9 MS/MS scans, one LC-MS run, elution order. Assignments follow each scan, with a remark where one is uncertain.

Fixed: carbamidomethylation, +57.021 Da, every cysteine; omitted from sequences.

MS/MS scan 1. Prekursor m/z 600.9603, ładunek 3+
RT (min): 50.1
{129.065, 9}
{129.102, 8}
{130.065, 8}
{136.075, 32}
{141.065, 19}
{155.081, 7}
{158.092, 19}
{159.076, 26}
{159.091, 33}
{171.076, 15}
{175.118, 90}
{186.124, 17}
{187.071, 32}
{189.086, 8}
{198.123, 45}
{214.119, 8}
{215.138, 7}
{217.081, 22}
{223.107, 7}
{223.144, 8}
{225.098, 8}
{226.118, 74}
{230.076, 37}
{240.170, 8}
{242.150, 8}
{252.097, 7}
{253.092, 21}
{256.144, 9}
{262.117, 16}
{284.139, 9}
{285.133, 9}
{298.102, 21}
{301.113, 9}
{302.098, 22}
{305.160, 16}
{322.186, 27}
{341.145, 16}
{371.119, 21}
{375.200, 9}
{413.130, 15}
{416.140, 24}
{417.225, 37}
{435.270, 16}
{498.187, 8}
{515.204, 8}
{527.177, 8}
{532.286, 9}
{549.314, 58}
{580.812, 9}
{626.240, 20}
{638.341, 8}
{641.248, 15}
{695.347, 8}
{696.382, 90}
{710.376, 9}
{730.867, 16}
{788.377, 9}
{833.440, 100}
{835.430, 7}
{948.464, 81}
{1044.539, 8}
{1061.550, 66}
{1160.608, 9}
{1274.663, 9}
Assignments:
y1 +R	175.118
y2 +F	322.186
y3 +L	435.270
y4 +N	549.314
y5 +F	696.382
y6 +H	833.440
y6++	417.225
y7 +D	948.464
y8 +L	1061.550
y9 +V	1160.608
y9++	580.812
y10 +N	1274.663
y11++ +D	695.347
y12++ +A	730.867
y13++ +N(deam)	788.377
b2 +PQ	226.118
b3 +N(deam)	341.145
b6 +ADN	641.248
y1-NH3	158.092
y2-NH3	305.160
y4-NH3	532.286
a2	198.123
internal N(deam)A-CO	159.076
internal NV-CO	186.124
internal N(deam)A	187.071
internal NV	214.119
internal DH-CO	225.098
internal DN	230.076
internal DH	253.092
internal FN	262.117
internal HF	285.133
internal ADN	301.113
internal N(deam)AD	302.098
internal FNL	375.200
internal N(deam)ADN	416.140
Proposed sequence: PQN(deam)ADNVLDHFNLFR
Confidence in the match: firm, 99%

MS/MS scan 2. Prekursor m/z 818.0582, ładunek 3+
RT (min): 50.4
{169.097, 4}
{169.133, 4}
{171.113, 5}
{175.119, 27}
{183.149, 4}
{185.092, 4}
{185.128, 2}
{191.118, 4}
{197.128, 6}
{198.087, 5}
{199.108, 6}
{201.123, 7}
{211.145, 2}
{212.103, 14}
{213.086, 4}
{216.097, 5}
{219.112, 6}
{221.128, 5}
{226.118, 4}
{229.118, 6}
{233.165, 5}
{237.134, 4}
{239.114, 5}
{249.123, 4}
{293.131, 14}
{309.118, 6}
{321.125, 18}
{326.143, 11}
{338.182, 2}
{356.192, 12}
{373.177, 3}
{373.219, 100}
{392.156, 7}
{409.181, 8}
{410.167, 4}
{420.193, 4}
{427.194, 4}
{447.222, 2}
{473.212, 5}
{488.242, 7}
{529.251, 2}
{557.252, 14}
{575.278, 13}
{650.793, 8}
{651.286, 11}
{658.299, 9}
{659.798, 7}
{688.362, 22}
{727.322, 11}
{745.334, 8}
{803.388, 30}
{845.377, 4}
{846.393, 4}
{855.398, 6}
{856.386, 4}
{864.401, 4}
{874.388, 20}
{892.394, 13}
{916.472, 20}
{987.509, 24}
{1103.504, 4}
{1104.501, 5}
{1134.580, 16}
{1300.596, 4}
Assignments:
y1 +R	175.119
y3 +PT	373.219
y4 +D	488.242
y5 +S	575.278
y6 +L	688.362
y7 +D	803.388
y8 +L	916.472
y9 +A	987.509
y10 +F	1134.580
b2 +(+26)-MY	321.125
b3 +V	420.193
b4 +H	557.252
b5 +T	658.299
b6 +S	745.334
b7 +F	892.394
b9 +PN	1103.504
b11++ +NT	659.798
y3-NH3	356.192
b6-H2O	727.322
b7-H2O	874.388
b11-H2O	1300.596
b11-H2O++	650.793
b11-NH3++	651.286
a2	293.131
a7	864.401
internal PT-CO	171.113
internal DP-CO	185.092
internal AL	185.128
internal FA-CO	191.118
internal NT-H2O	198.087
internal PT	199.108
internal LS	201.123
internal PN	212.103
internal DP	213.086
internal NT	216.097
internal FA	219.112
internal TF-CO	221.128
internal LD	229.118
internal VH	237.134
internal HT	239.114
internal TF	249.123
internal HTS	326.143
internal VHT	338.182
internal PNNT	427.194
internal FALD	447.222
internal HTSF	473.212
b9 iso1	1104.501
Proposed sequence: (+26)-MYVHTSFPNNTFALDLSDPTR
Confidence in the match: good, 90%

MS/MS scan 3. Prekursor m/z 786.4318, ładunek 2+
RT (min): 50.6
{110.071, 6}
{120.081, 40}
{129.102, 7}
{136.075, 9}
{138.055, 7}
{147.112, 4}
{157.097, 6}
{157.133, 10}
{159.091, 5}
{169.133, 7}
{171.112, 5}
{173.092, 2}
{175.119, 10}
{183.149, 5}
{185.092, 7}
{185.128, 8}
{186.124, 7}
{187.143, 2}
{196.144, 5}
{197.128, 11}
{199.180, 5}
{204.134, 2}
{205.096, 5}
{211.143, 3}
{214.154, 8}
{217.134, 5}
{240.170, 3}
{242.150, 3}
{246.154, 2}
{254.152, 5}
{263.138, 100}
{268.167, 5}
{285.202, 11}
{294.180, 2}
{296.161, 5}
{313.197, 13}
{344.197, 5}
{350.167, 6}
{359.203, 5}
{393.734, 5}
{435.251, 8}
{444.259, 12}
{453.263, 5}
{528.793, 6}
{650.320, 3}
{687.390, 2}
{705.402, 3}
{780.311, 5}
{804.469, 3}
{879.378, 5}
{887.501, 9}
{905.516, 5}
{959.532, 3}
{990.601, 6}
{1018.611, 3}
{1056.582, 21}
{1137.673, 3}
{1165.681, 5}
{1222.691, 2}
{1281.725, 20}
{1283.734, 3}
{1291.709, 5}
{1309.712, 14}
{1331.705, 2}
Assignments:
y2 +PF	263.138
y3 +S	350.167
b3 +RGV	313.197
b7	705.402
b8 +V	804.469
b9 +T	905.516
b9++	453.263
b10 +L	1018.611
b11 +F	1165.681
b12 +G	1222.691
b13 +S	1309.712
b7-H2O	687.390
b7-H2O++	344.197
b8-H2O++	393.734
b9-H2O	887.501
b9-H2O++	444.259
b13-H2O	1291.709
a3	285.202
a10	990.601
a11	1137.673
a13	1281.725
internal GV-CO	129.102
internal GV	157.097
internal VP-CO	169.133
internal SP	185.092
internal VP	197.128
internal FG	205.096
internal VPP	294.180
internal PPT	296.161
imm F	120.081
Proposed sequence: RGVPPPTVTLFGSPF
Confidence in the match: firm, 99%

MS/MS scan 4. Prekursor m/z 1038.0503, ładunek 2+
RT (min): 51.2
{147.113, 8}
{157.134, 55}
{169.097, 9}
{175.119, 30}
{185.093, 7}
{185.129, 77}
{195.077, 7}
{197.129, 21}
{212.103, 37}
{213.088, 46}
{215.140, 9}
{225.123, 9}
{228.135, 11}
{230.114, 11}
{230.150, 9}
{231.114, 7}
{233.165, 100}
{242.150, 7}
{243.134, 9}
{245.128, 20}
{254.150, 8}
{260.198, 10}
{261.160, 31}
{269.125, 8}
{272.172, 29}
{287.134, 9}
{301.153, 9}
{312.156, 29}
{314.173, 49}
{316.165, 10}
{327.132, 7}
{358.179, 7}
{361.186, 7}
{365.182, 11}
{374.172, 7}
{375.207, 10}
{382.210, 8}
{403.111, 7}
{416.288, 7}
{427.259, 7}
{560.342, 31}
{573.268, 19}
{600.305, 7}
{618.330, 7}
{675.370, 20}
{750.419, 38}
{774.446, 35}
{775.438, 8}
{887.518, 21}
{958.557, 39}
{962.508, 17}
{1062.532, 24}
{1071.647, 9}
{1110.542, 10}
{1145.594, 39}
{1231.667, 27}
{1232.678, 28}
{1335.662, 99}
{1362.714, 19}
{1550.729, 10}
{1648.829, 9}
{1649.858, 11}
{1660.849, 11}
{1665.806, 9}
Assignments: -
Proposed sequence: unidentified

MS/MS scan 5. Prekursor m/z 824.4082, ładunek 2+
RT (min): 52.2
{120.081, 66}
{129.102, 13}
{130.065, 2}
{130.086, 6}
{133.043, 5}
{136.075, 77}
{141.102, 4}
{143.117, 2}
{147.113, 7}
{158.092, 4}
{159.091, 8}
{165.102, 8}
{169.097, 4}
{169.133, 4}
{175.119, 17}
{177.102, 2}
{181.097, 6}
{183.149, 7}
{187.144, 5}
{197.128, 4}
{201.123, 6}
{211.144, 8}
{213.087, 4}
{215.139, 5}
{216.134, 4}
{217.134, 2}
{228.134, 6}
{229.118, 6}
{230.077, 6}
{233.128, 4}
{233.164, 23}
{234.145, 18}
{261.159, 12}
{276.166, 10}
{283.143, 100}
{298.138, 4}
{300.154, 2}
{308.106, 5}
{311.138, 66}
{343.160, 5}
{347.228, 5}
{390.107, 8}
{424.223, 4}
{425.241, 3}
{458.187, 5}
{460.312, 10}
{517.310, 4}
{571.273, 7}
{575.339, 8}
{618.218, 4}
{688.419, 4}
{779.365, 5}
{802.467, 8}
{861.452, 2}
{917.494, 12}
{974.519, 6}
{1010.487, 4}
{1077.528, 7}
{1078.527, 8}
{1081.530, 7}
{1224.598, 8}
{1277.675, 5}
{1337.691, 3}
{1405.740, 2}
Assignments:
y1 +K	147.113
y2 +S	234.145
y3 +L	347.228
y4 +L	460.312
y5 +D	575.339
y6 +I	688.419
y7 +N	802.467
y8 +N(deam)	917.494
y9 +C	1077.528
y10 +F	1224.598
b2 +YF	311.138
b3 +I	424.223
y1-H2O	129.102
y1-NH3	130.086
y2-H2O	216.134
a2	283.143
internal LS	201.123
internal NI	228.134
internal ID	229.118
internal N(deam)N	230.077
internal FI-CO	233.164
internal FI	261.159
internal FC	308.106
internal N(deam)NI	343.160
internal CN(deam)N	390.107
internal N(deam)NID	458.187
imm F	120.081
imm C(cam)	133.043
imm Y	136.075
y9 iso1	1078.527
Proposed sequence: YFIFCN(deam)NIDLLSK
Confidence in the match: good, 95%

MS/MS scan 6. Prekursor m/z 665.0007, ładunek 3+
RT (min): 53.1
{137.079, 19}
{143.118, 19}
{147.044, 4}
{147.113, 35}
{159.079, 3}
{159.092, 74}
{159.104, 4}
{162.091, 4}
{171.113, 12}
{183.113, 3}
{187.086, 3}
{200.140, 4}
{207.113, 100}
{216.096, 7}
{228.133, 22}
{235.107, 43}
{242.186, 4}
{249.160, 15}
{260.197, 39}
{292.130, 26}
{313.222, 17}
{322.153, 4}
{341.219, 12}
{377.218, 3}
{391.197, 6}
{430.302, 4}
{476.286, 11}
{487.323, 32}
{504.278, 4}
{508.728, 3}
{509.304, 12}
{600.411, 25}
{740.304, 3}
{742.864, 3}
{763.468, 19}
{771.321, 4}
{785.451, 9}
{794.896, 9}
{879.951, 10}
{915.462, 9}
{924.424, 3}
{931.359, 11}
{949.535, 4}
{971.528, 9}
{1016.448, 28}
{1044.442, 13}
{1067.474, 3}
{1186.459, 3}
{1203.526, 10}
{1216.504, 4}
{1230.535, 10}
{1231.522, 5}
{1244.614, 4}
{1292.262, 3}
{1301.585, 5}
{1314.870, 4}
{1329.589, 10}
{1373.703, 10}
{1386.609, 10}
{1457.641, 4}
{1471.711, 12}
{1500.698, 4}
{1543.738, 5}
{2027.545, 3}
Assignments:
y1 +K	147.113
y2 +I	260.197
y4 +GI	430.302
y5 +G	487.323
y6 +I	600.411
y7 +Y	763.468
y8 +W	949.535
y11 +E(na)CL	1373.703
y13++ +SQ	794.896
y15++ +GL	879.951
y16++ +A	915.462
b2 +YA	235.107
b3 +G	292.130
b7	771.321
b8 +C	931.359
b9 +L	1044.442
b10 +W	1230.535
y2-H2O	242.186
y12-NH3++	742.864
a2	207.113
a9	1016.448
internal GL-CO	143.118
internal GL	171.113
internal SQ	216.096
internal IGG	228.133
internal IGGI	341.219
internal YIGG	391.197
imm W	159.092
Proposed sequence: YAGLSQECLWYIGGIIK + a sodium ion in place of a proton (+21.982 Da) (site open)
Confidence in the match: good, 90%

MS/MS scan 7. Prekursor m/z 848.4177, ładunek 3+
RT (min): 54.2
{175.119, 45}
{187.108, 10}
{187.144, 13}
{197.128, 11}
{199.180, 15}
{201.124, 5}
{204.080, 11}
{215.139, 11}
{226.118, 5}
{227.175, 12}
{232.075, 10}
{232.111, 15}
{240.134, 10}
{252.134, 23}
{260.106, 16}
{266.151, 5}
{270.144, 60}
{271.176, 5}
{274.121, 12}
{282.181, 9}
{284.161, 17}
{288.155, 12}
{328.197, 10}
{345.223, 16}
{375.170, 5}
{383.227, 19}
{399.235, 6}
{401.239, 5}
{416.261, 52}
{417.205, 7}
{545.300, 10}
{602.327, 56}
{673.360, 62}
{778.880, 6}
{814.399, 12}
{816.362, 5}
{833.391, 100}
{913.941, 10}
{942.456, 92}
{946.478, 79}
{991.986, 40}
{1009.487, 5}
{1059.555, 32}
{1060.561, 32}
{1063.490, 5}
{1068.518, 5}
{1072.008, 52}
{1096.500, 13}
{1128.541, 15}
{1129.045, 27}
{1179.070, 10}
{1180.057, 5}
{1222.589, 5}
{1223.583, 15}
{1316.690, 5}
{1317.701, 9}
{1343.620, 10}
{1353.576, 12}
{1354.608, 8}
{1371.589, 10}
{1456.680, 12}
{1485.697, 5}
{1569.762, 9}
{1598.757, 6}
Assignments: -
Proposed sequence: unknown

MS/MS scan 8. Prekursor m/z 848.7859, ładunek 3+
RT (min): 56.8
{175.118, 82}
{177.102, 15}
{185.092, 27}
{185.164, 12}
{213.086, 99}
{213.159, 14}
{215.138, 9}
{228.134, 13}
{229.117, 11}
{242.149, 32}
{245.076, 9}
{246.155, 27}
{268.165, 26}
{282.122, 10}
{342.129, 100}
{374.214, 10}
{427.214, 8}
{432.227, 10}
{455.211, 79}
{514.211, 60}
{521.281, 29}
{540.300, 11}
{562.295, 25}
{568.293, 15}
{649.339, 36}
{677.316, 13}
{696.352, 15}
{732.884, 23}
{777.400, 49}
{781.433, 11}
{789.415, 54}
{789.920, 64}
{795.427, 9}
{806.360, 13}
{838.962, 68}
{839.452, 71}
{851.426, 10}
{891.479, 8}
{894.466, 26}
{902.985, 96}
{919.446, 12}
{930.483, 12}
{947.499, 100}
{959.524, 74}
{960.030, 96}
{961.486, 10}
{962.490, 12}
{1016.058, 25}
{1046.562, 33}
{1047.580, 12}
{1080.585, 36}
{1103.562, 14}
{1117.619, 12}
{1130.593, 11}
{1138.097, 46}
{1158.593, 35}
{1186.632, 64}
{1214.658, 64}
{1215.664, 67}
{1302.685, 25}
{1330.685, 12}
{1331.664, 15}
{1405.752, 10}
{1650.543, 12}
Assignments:
y1 +R	175.118
y2 +A	246.155
y3 +Q	374.214
y4 +F	521.281
y5 +Q	649.339
y6 +Q	777.400
y8 +GL	947.499
y9 +V	1046.562
y10 +A	1117.619
y11 +P	1214.658
y13++ +VE(na)	732.884
y14++ +I	789.415
y15++ +V	838.962
y16++ +Q	902.985
y17++ +L	959.524
y18++ +L	1016.058
y20++ +DE	1138.097
y21++ +P	1186.632
b5	514.211
b10	1080.585
b12 +VE(na)	1330.685
y8-NH3	930.483
y16-NH3++	894.466
b8-NH3	851.426
a3	242.149
a12	1302.685
internal PD-CO	185.092
internal VI-CO	185.164
internal PD	213.086
internal VI	213.159
internal QV	228.134
internal DE	245.076
internal PAV	268.165
internal PDE	342.129
internal PDEL	455.211
internal PDELL	568.293
internal PDELLQ	696.352
y14++ iso1	789.920
y17++ iso1	960.030
y11 iso1	1215.664
Proposed sequence: TAPDELLQVIVEPAVGLQQFQAR and a sodium ion in place of a proton (+21.982 Da), position not fixed by the fragments
Confidence in the match: good, 90%

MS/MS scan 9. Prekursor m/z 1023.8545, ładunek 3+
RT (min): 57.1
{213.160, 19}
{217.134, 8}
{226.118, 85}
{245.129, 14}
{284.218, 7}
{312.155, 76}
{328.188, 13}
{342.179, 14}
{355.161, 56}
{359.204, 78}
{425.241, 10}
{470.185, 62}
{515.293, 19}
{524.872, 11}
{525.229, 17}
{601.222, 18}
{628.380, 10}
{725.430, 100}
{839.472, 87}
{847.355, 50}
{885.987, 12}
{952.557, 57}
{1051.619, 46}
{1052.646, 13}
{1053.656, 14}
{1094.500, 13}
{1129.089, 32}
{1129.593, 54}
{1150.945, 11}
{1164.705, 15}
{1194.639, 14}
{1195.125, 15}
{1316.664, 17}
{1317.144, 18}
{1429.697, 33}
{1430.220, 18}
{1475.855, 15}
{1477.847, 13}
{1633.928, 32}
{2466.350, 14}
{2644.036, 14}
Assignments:
y3 +PSR	359.204
y5 +GV	515.293
y6 +L	628.380
y7 +P	725.430
y8 +N	839.472
y9 +L	952.557
y10 +V	1051.619
y11 +I	1164.705
y14 +PVD	1475.855
y16 +GT	1633.928
y21++	1129.089
y24++ +EDM	1316.664
b2 +IV	213.160
y2-NH3	245.129
y3-NH3	342.179
internal PQ	226.118
internal PVD	312.155
internal VDI	328.188
internal PQE	355.161
internal PVDI	425.241
internal PQED	470.185
y21++ iso1	1129.593
Proposed sequence: IVPQEDMPFLEDGTPVDIVLNPLGVPSR, carrying a sodium ion in place of a proton (+21.982 Da) at an undetermined site
Confidence in the match: good, 90%

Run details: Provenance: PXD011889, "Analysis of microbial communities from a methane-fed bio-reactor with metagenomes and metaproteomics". Conditions of this sample: organism: bioreactor microbial community (Methylocystis, Pseudoxanthomonas, Meiothermus); treatment: methane with selenate as electron acceptor. Digest: trypsin. Fragmentation was carried out by HCD, with Q Exactive Plus as the instrument.